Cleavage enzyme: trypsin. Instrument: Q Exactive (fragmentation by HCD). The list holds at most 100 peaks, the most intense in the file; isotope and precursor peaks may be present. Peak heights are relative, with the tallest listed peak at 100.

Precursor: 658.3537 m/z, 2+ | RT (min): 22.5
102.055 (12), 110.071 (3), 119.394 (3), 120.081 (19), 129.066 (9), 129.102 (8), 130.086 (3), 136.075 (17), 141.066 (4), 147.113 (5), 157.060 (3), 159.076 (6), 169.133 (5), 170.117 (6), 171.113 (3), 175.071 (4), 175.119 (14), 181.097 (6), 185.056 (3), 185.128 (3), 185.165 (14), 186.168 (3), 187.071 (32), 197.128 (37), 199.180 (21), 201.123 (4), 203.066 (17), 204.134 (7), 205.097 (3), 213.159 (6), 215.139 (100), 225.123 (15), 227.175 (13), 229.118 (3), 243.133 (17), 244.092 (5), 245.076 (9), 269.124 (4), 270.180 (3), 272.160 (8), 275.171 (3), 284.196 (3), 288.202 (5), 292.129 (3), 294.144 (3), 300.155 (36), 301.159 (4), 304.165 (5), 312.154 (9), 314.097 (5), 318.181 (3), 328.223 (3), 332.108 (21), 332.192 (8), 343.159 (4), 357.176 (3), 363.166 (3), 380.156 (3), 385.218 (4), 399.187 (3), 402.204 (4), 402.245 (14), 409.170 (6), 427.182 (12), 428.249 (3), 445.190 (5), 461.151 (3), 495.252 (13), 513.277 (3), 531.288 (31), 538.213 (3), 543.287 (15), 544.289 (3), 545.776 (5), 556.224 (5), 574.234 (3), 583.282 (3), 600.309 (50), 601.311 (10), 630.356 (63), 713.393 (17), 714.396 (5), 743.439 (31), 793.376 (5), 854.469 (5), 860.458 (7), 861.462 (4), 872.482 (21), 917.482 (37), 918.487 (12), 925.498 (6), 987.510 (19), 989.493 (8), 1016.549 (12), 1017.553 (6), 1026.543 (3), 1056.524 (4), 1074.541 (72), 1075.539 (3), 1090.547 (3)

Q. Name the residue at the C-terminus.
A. Residue: lysine (K).

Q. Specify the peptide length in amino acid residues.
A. Residue count: 14.

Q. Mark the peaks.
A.
  147.11 y1
  204.13 y2
  275.17 y3
  332.19 y4
  543.29 y6
  600.31 y7
  713.39 y8
  860.46 y9
  917.48 y10
  1016.55 y11
  187.07 b2
  300.16 b3
  129.10 y1-H2O
  130.09 y1-NH3
  583.28 y7-NH3
  159.08 a2
  272.16 a3
  269.12 internal GPN
  270.18 internal IVG
  304.17 internal VGF
  318.18 internal GFL
  102.06 imm(E)
  120.08 imm(F)
  301.16 b3 isotope
  544.29 y6 isotope
  601.31 y7 isotope
  714.40 y8 isotope
  861.46 y9 isotope
  918.49 y10 isotope
  1017.55 y11 isotope

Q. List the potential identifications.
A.
- GEIVGFLGPNGAGK 0.99
Probably co-isolated: EISDEIVENIR [z=2] - y1 175.12, b2 243.13, y2 288.20, y3 402.25, b4 445.19, y4 531.29, b5 574.23, y5 630.36, y6 743.44, y7 872.48, y8 987.51, y9 1074.54